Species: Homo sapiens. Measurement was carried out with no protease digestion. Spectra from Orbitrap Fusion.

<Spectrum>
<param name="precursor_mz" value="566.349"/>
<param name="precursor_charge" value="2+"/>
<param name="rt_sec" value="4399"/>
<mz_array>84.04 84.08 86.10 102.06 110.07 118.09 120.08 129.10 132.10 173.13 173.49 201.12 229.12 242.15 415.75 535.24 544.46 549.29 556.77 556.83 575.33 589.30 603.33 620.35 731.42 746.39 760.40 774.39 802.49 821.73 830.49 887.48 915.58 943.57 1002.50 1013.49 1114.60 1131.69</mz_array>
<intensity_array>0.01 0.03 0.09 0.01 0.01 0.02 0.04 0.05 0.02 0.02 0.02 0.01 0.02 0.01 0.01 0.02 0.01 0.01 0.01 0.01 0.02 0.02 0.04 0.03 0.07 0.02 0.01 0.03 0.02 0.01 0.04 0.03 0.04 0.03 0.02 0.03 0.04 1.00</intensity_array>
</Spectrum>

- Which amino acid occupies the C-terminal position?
  Leucine or isoleucine, written L/I.

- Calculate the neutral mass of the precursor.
  1130.683 Da, where the mass equals 2 times (m/z − 1.00728).

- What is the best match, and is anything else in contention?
  - RIFGEKVLGL, confident

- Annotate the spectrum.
  84.04 → immonium E-H2O
84.08 → immonium K-NH3
86.10 → immonium L/I
102.06 → immonium E
120.08 → immonium F
132.10 → y_1
415.75 → b_7^2+
575.33 → a_5
603.33 → b_5
731.42 → b_6
802.49 → a_7
830.49 → b_7
915.58 → a_8
943.57 → b_8
1131.69 → p

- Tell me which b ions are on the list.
  b5, b6, b7 and b8.

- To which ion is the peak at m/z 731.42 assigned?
  Ion: b_6. m/z: 731.42. Corresponds to the first 6 residues (RIFGEK), charge 1+.

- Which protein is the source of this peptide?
  Homeobox protein cut-like 1 (CUX1, P39880), residues 964 to 973 (not unique: other genes encoding it, 1).